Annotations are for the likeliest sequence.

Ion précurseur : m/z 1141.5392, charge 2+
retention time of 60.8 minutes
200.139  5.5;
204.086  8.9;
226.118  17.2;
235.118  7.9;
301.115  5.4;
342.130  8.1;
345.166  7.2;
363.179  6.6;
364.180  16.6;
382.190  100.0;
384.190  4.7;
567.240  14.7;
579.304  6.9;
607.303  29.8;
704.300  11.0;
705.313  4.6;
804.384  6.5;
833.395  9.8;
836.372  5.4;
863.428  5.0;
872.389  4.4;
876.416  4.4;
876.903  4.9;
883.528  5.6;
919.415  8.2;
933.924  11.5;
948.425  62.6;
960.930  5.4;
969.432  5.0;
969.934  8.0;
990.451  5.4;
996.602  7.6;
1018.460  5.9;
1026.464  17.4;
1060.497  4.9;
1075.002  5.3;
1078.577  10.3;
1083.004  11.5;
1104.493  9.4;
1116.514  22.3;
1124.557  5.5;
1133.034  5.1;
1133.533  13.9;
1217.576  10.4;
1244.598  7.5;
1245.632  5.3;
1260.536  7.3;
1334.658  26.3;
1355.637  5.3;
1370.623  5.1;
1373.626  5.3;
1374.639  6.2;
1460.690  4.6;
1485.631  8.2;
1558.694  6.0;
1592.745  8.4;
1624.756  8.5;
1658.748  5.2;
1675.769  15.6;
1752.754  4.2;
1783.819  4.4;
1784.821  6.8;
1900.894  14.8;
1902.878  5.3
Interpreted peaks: y12 at 1334.66; y15 +PED at 1675.77; y17 +PQ at 1900.89; b3 +LMH at 382.19; b5 +PQ at 607.30; b7 +PE at 833.40; b8 +D at 948.43; b10 +PA at 1116.51; b11 +K at 1244.60; b12 +E at 1373.63; b13 +S at 1460.69; b15²⁺ +YQ at 876.42; b16²⁺ +D at 933.92; b17²⁺ +A at 969.43; b18²⁺ +N at 1026.46; b19²⁺ +L at 1083.00; y7-H2O at 804.38; y15-NH3 at 1658.75; b3-H2O at 364.18; b12-H2O at 1355.64; b17-NH3²⁺ at 960.93; a5 at 579.30; p-NH3²⁺ at 1133.03; int. AK at 200.14; int. PQ at 226.12; int. HP at 235.12; int. DAN at 301.12; int. PED at 342.13; int. HPQ at 363.18; int. PQPED at 567.24; b17²⁺ 13C at 969.93; b12 13C at 1374.64
Suggested sequence: LMHPQPEDPAKESYQDANLV
Match probability: 0.99
Modified residues: none
Formula: C99H152N26O34S
Calculated monoisotopic mass: 2281.0685 Da
Protein: S-arrestin (SAG, P10523)
Species: Homo sapiens
Measured neutral mass: 2281.064 Da
Termini: one end was not made by the enzyme
Residues the ladder does not order: L1-H3, P4-Q5, P6-E7, P9-A10, Y14-Q15

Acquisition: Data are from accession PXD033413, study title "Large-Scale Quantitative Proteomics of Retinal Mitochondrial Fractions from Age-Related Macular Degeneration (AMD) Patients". Sample origin: Homo sapiens. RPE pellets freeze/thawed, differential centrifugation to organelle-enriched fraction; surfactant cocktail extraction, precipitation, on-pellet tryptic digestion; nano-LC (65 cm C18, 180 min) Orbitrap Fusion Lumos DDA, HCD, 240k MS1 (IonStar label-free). Recorded for this sample: material: retinal pigment epithelium, organelle-enriched fraction; clinical group: early AMD (Minnesota Grading System stage 2). Proteins were cut into peptides with trypsin. Instrument: Orbitrap Fusion Lumos.